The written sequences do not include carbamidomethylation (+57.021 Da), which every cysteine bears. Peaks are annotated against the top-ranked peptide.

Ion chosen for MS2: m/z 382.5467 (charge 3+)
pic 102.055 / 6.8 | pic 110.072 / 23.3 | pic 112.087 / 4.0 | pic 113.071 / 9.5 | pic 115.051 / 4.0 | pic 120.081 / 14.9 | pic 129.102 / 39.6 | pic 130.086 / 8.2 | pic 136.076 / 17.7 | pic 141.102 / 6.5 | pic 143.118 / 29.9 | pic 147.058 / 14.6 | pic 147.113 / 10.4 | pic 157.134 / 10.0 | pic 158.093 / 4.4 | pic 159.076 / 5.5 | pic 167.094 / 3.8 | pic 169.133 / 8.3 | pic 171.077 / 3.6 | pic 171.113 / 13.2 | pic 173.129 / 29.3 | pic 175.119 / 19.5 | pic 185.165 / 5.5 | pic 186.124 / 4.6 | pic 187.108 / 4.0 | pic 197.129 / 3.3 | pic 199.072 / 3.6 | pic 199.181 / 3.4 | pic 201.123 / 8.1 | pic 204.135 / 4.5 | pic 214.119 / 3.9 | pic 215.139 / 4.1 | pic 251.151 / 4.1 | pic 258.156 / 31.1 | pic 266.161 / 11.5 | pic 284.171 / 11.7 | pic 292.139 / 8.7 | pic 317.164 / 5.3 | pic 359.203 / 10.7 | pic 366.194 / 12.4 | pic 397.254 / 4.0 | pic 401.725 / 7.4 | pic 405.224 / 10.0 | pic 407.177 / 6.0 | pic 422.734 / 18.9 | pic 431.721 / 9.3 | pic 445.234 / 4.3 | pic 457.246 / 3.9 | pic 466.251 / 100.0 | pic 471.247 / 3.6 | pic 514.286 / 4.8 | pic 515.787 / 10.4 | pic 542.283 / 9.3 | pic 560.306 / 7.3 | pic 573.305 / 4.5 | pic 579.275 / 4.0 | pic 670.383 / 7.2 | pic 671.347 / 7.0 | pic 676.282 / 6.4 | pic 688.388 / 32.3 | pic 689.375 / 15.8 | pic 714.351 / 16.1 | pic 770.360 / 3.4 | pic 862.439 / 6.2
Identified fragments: no ion series assigned
First choice: unknown

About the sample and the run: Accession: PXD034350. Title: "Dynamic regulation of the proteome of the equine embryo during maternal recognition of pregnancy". The origin of the sample is Equus caballus. The study examines how the proteome and transcriptome of the equine embryo change during maternal recognition of pregnancy. Embryos were collected by uterine flushing from mares on days 10 to 13 after ovulation, and proteins were compared mainly between small (≤5 mm) and large (≥7 mm) embryos. The sample: material: embryo (conceptus). The digesting enzyme was trypsin. Acquired on Q Exactive HF with HCD.